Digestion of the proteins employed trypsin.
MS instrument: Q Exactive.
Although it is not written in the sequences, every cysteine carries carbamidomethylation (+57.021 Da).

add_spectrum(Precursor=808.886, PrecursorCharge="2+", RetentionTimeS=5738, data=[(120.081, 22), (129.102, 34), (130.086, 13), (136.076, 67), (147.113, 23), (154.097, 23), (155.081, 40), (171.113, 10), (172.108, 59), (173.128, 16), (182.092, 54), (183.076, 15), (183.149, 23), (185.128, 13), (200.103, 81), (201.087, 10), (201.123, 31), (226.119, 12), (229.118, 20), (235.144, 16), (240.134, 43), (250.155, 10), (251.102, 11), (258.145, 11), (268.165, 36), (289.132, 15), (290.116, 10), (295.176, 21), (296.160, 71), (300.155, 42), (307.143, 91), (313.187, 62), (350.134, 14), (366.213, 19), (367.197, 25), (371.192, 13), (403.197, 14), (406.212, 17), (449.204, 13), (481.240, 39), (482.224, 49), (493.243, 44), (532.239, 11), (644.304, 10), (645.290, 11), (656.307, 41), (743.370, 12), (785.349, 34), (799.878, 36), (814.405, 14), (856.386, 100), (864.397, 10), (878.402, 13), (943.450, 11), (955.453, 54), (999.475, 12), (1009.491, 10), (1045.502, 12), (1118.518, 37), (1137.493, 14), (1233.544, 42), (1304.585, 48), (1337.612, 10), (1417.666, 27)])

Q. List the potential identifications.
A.
  QAIADYVAEYSVCK	99%

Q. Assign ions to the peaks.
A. y1-H2O = 129.102 | y1-NH3 = 130.086 | imm(Y) = 136.076 | y1 = 147.113 | int VA = 171.113 | a2 = 172.108 | b2-H2O = 182.092 | b2-NH3 = 183.076 | int AI = 185.128 | b2 = 200.103 | int AE = 201.087 | int YS = 251.102 | y2-H2O = 289.132 | y2-NH3 = 290.116 | b3-H2O = 295.176 | b3-NH3 = 296.160 | int IAD = 300.155 | y2 = 307.143 | b3 = 313.187 | int ADY = 350.134 | b4-H2O = 366.213 | b4-NH3 = 367.197 | int AIAD = 371.192 | y3 = 406.212 | int ADYV = 449.204 | b5-H2O = 481.240 | b5-NH3 = 482.224 | y4 = 493.243 | b6-H2O = 644.304 | b6-NH3 = 645.290 | y5 = 656.307 | b7-H2O = 743.370 | y6 = 785.349 | precursor-H2O++ = 799.878 | b8-H2O = 814.405 | y7 = 856.386 | b9-H2O = 943.450 | y8 = 955.453 | y9 = 1118.518 | y10 = 1233.544 | y11 = 1304.585 | y12 = 1417.666

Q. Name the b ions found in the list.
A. b2 and b3.

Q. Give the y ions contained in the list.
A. y1, y2, y3, y4, y5, y6, y7, y8, y9, y10, y11 and y12.